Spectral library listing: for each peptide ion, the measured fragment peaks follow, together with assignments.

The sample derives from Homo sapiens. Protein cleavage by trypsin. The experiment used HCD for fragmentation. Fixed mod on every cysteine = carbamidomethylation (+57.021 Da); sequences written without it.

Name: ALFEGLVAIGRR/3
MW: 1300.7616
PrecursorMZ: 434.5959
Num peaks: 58
112.087 1 imm R-NH3
120.081 30 imm F
129.102 2
143.118 2 internal-GL-CO
157.134 40 a2
158.092 2 y1-NH3
171.113 3 internal-GL
175.119 13 y1
185.129 12 b2
185.165 2 internal-LV-CO
210.950 1
213.160 2 internal-LV
215.113 1
232.140 2
233.165 3
249.123 11 internal-FE-CO
277.118 7 internal-FE
286.685 2 y5^2+
300.156 2 internal-EGL
334.140 10 internal-FEG
336.220 4 y6^2+
345.225 5
371.217 4 y3-NH3
388.243 2 y3
392.760 2 y7^2+
416.262 13
417.257 2
419.228 3
421.272 38 y8^2+
447.223 1 internal-LFEG
476.788 6 y9-H2O^2+
484.298 3 y4-NH3
485.794 34 y9^2+
488.297 3
501.324 2 y4
515.329 9
541.316 1
541.814 2
543.362 2
550.323 1 y10-H2O^2+
550.819 2 y10-NH3^2+
555.336 8 y5-NH3
559.328 100 y10^2+
572.361 5 y5
615.868 5 y11^2+
617.336 1
654.403 5 y6-NH3
656.447 3
667.429 1
671.435 3 y6
674.362 12
685.436 1
759.449 4
787.444 6
824.508 4 y8-NH3
841.539 1 y8
943.540 3
961.551 2
Confidence: very high

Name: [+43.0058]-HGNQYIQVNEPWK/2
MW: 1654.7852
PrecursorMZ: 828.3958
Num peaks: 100
120.081 12
129.102 23 y1-H2O
130.086 12 y1-NH3
136.075 18 imm Y
147.112 23 y1
153.076 32 a1
159.091 4 imm W
169.133 8
173.128 4
174.087 4
175.118 16
181.071 31 b1
195.087 22
197.128 9
201.123 9
202.081 25
212.101 4
226.081 4 internal-NE-H2O
233.131 8
238.093 15 b2
244.092 7 internal-NE
253.091 4
256.144 17 internal-PW-CO
271.102 21
284.138 39 internal-PW
291.119 8
297.119 8
309.129 4
326.147 11
333.191 22 y2
335.107 38 b3-NH3
352.135 19 b3
397.214 8
412.233 7 y3-H2O
425.211 11
430.243 100 y3
434.167 8
437.182 8
446.140 9
463.165 58 b4-NH3
480.193 9 b4
541.273 22 y4-H2O
554.290 9
559.289 14 y4
571.317 47
581.204 14
598.233 26
600.248 12
609.206 11
614.345 9
626.228 51 b5-NH3
630.326 6
643.251 7 b5
656.298 8 y5-NH3
673.326 38 y5
713.339 14
727.409 10
739.308 20 b6-NH3
740.322 10
756.341 9 b6
772.397 34 y6
793.418 30
797.893 10
798.382 14
798.885 22
806.893 80
811.364 9
819.886 18 parent-NH3^2+
841.396 13
859.446 15
867.373 16 b7-NH3
882.443 4 y7-H2O
883.432 21 y7-NH3
900.451 47 y7
922.453 9
940.468 23
953.608 15
954.596 4
966.443 12 b8-NH3
1013.539 42 y8
1039.544 12
1046.493 4
1061.017 4
1061.523 13
1067.535 9
1080.480 8 b9-NH3
1160.603 12
1166.523 7
1168.611 7
1176.604 28 y9
1183.545 23
1186.605 10
1209.519 11 b10-NH3
1259.661 7
1287.649 9
1304.656 11 y10
1418.719 14
1419.696 8
1475.716 33 y12
1476.737 24
Confidence: very high